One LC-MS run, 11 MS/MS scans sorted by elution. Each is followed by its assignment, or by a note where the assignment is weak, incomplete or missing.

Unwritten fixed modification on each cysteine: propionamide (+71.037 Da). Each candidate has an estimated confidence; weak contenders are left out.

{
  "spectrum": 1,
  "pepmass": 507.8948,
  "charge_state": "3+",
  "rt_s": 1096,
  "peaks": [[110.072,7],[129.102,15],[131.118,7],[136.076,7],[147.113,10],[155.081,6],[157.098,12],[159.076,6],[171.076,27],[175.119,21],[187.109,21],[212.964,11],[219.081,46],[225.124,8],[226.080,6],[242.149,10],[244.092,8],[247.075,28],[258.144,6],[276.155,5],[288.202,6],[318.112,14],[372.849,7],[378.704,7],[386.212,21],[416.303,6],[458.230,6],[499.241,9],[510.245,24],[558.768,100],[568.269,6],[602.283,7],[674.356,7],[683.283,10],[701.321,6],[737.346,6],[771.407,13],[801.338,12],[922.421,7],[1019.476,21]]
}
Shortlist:
1. DMASPPSDSNESKR at M+1 (probable)
Interpreted peaks: 159.076 -> AS internal, 175.119 -> y1, 219.081 -> a2, 226.080 -> NE-H2O internal, 244.092 -> NE internal, 247.075 -> b2, 318.112 -> b3, 510.245 -> y9++, 558.768 -> y10++, 602.283 -> y11++, 922.421 -> y8, 1019.476 -> y9

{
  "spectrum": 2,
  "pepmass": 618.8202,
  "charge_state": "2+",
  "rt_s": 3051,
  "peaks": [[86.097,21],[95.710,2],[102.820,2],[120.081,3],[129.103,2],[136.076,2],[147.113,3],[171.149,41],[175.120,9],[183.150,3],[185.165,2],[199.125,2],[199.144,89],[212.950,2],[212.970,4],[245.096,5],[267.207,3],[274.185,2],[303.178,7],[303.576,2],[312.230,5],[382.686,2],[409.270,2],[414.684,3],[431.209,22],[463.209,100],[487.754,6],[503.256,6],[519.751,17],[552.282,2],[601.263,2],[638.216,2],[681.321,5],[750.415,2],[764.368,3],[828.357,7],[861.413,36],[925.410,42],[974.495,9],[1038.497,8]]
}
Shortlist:
1. VVLPM[+15.9949]EM[+31.9898]TIR (probable)
Interpreted peaks: 86.097 -> L/I immonium, 171.149 -> a2, 175.120 -> y1, 199.144 -> b2, 245.096 -> PM[+15.9949] internal, 312.230 -> b3, 382.686 -> y6-CH4SO++, 414.684 -> y6++, 431.209 -> y7-CH4SO++, 463.209 -> y7++, 487.754 -> y8-CH4SO++, 519.751 -> y8++, 552.282 -> y4, 638.216 -> PM[+15.9949]EM[+31.9898]T internal, 681.321 -> y5, 828.357 -> y6, 861.413 -> y7-CH4SO, 925.410 -> y7, 974.495 -> y8-CH4SO, 1038.497 -> y8

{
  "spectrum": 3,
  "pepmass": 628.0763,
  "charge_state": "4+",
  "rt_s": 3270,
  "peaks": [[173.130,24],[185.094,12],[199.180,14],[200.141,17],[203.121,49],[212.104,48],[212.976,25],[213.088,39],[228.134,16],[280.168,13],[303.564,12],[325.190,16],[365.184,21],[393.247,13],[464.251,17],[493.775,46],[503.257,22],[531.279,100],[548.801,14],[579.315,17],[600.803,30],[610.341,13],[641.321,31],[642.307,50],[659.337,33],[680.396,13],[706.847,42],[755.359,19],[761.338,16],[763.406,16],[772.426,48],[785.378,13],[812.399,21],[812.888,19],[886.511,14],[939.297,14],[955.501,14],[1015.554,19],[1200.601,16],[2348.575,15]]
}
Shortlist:
1. YKENHLAVSSAPDPNLIQPSAEK at M+1 (probable)
Interpreted peaks: 185.094 -> PS internal, 200.141 -> NL-CO internal, 212.104 -> PN internal, 213.088 -> PD internal, 228.134 -> NL internal, 325.190 -> PNL internal, 531.279 -> y5, 548.801 -> y10++, 600.803 -> b11++, 641.321 -> y6-H2O, 642.307 -> y6-NH3, 659.337 -> y6, 706.847 -> b13++, 755.359 -> b14++, 772.426 -> y7, 812.399 -> b15++, 955.501 -> b8, 1200.601 -> b11

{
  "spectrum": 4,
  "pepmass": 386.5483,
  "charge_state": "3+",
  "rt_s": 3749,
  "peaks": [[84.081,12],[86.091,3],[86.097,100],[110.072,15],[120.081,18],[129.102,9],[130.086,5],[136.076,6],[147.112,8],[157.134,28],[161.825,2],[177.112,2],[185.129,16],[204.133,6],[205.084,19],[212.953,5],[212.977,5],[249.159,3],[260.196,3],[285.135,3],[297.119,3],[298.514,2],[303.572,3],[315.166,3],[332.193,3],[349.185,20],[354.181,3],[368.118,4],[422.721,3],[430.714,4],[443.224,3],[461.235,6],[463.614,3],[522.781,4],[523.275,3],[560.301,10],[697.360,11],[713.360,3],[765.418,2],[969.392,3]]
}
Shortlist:
1. LALFH[+15.9949]VEQGK (outside chance)
Interpreted peaks: 84.081 -> K-NH3 immonium, 86.097 -> L/I immonium, 110.072 -> H immonium, 120.081 -> F immonium, 129.102 -> y1-H2O, 130.086 -> y1-NH3, 147.112 -> y1, 157.134 -> a2, 185.129 -> b2, 204.133 -> y2, 315.166 -> y3-NH3, 332.193 -> y3, 430.714 -> y7++, 443.224 -> y4-H2O, 461.235 -> y4, 522.781 -> y9++, 560.301 -> y5, 713.360 -> y6

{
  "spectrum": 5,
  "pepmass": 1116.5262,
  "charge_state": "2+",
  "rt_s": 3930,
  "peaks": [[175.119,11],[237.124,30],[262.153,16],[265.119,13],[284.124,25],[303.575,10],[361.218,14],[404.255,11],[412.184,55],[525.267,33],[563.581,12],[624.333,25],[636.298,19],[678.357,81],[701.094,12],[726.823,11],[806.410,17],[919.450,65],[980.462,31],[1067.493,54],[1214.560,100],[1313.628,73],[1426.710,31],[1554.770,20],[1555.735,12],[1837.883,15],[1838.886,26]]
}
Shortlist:
1. TYEPGEQIVFSCQPGYVSR at M+1 (secure)
Interpreted peaks: 175.119 -> y1, 237.124 -> a2, 262.153 -> y2, 265.119 -> b2, 284.124 -> EPG internal, 361.218 -> y3, 412.184 -> PGEQ internal, 525.267 -> PGEQI internal, 624.333 -> PGEQIV internal, 678.357 -> y6, 806.410 -> y7, 919.450 -> y16++, 980.462 -> y8, 1067.493 -> y9, 1214.560 -> y10, 1313.628 -> y11, 1426.710 -> y12, 1554.770 -> y13, 1837.883 -> y16, 1838.886 -> y16 isotope

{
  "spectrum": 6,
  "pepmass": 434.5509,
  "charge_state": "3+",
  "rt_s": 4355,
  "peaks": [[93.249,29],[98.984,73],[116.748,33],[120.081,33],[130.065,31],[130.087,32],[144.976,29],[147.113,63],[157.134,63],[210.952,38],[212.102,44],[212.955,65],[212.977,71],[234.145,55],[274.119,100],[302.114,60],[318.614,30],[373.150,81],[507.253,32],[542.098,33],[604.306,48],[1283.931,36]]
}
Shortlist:
1. DWALPNPSWSK at M+1 (secure)
Interpreted peaks: 130.087 -> y1-NH3, 147.113 -> y1, 212.102 -> PN internal, 234.145 -> y2, 274.119 -> a2, 302.114 -> b2, 373.150 -> b3, 507.253 -> y4, 604.306 -> y5

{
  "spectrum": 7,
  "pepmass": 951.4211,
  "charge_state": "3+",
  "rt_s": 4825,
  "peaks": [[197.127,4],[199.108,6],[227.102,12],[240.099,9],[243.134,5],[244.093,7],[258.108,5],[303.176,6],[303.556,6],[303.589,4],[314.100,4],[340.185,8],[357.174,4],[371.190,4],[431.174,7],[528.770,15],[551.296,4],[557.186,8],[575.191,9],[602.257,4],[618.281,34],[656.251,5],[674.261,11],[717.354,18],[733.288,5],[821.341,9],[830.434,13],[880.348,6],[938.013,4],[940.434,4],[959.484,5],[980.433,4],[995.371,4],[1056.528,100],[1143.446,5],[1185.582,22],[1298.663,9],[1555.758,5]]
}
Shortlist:
1. DQDSEVFCDSVEQLEPELVGEEQR at M+1 (probable)
Interpreted peaks: 199.108 -> EP-CO internal, 227.102 -> EP internal, 240.099 -> EQ-H2O internal, 243.134 -> LE internal, 244.093 -> b2, 258.108 -> EQ internal, 303.176 -> y2, 340.185 -> LEP internal, 357.174 -> VEQ internal, 371.190 -> EQL internal, 431.174 -> DSEV internal, 528.770 -> y9++, 557.186 -> b5-H2O, 575.191 -> b5, 618.281 -> y5, 656.251 -> b6-H2O, 674.261 -> b6, 717.354 -> y6, 821.341 -> b7, 830.434 -> y7, 959.484 -> y8, 995.371 -> b8, 1056.528 -> y9, 1185.582 -> y10, 1298.663 -> y11, 1555.758 -> y13

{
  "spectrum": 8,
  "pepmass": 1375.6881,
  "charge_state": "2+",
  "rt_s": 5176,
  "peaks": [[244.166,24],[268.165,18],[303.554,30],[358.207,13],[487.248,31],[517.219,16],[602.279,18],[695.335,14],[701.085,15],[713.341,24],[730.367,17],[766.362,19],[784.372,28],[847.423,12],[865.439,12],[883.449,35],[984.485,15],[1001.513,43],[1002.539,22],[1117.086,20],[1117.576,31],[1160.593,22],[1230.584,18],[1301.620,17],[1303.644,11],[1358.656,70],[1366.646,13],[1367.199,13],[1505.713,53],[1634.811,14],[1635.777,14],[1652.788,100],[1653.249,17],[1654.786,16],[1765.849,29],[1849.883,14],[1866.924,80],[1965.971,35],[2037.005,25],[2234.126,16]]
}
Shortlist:
1. GSGLDSPVAVTIFFGANDSALKDENPK at M+1 (secure)
Interpreted peaks: 244.166 -> y2, 268.165 -> PVA internal, 358.207 -> y3, 487.248 -> y4, 517.219 -> b6, 602.279 -> y5, 695.335 -> b8-H2O, 713.341 -> b8, 730.367 -> y6, 766.362 -> b9-H2O, 784.372 -> b9, 865.439 -> b10-H2O, 883.449 -> b10, 984.485 -> b11, 1001.513 -> y9, 1117.086 -> y21++, 1160.593 -> y22++, 1230.584 -> y11, 1301.620 -> y12, 1358.656 -> y13, 1366.646 -> parent-NH3++, 1505.713 -> y14, 1634.811 -> y15-H2O, 1635.777 -> y15-NH3, 1652.788 -> y15, 1765.849 -> y16, 1849.883 -> y17-NH3, 1866.924 -> y17, 1965.971 -> y18, 2037.005 -> y19

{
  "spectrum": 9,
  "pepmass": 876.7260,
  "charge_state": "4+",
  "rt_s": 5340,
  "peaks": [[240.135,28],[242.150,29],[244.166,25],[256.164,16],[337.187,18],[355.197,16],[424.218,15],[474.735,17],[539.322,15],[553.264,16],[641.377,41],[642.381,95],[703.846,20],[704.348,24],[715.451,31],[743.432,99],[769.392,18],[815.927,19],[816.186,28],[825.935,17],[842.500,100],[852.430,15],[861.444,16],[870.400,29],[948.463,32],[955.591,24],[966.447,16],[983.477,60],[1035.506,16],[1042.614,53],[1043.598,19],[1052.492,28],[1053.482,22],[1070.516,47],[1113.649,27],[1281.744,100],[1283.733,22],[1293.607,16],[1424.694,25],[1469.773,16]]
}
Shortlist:
1. AALANEDGQISPGSLLLAGAIAGMPAASLVTPADVIK at M+1 (probable)
Interpreted peaks: 240.135 -> PAA internal, 242.150 -> QI internal, 256.164 -> b3, 355.197 -> ISPG internal, 424.218 -> b5-NH3, 539.322 -> PAASLV internal, 553.264 -> b6-NH3, 641.377 -> y13++, 642.381 -> y6, 743.432 -> y7, 842.500 -> y8, 870.400 -> b9, 955.591 -> y9, 966.447 -> b10-NH3, 983.477 -> b10, 1042.614 -> y10, 1052.492 -> b11-H2O, 1053.482 -> b11-NH3, 1070.516 -> b11, 1113.649 -> y11, 1281.744 -> y13, 1293.607 -> b14-H2O, 1424.694 -> b15

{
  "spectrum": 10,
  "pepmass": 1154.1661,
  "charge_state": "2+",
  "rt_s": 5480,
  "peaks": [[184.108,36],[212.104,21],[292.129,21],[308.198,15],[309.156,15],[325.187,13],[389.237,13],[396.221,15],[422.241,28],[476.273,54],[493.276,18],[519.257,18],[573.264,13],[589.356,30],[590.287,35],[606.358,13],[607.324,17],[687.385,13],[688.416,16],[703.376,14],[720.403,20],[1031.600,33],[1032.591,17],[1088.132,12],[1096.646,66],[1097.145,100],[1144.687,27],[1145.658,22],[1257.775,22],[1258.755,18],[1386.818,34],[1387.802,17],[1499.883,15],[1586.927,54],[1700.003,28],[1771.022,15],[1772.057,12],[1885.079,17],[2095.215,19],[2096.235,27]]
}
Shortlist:
1. NPPINALSLELLTELVISLEK at M+1 (secure)
Interpreted peaks: 184.108 -> a2, 212.104 -> b2, 292.129 -> b3-NH3, 308.198 -> PPI internal, 309.156 -> b3, 325.187 -> PIN internal, 389.237 -> y3, 396.221 -> PINA internal, 422.241 -> b4, 476.273 -> y4, 493.276 -> PPINA internal, 519.257 -> b5-NH3, 589.356 -> y5, 590.287 -> b6-NH3, 606.358 -> PPINAL internal, 607.324 -> b6, 688.416 -> y6, 703.376 -> b7-NH3, 720.403 -> b7, 1031.600 -> y9, 1088.132 -> y20-NH3++, 1096.646 -> y20++, 1097.145 -> y20++ isotope, 1144.687 -> y10, 1257.775 -> y11, 1386.818 -> y12, 1499.883 -> y13, 1586.927 -> y14, 1700.003 -> y15, 1771.022 -> y16, 1885.079 -> y17, 2095.215 -> y19, 2096.235 -> y19 isotope

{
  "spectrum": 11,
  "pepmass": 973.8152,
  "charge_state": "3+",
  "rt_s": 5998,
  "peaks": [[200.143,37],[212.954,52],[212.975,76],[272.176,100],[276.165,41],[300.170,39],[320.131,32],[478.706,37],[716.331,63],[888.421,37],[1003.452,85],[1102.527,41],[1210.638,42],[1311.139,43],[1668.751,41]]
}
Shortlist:
1. WLAEETGVHIIAGAGFYVDATHSSETR at M+2 (probable)
Interpreted peaks: 272.176 -> a2, 276.165 -> y2, 300.170 -> b2, 716.331 -> y6, 888.421 -> y8, 1003.452 -> y9, 1102.527 -> y10, 1668.751 -> y16

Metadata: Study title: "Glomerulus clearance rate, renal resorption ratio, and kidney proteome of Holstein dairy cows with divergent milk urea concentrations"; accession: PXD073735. Sample organism: Bos taurus. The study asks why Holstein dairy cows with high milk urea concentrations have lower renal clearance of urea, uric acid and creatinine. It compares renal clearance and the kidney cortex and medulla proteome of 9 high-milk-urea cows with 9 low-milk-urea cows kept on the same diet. Sample details: strain: German Holstein; material: kidney cortex and medulla; medium: total mixed ration, 15% crude protein. Digestion: trypsin. Acquisition instrument: Q Exactive HF.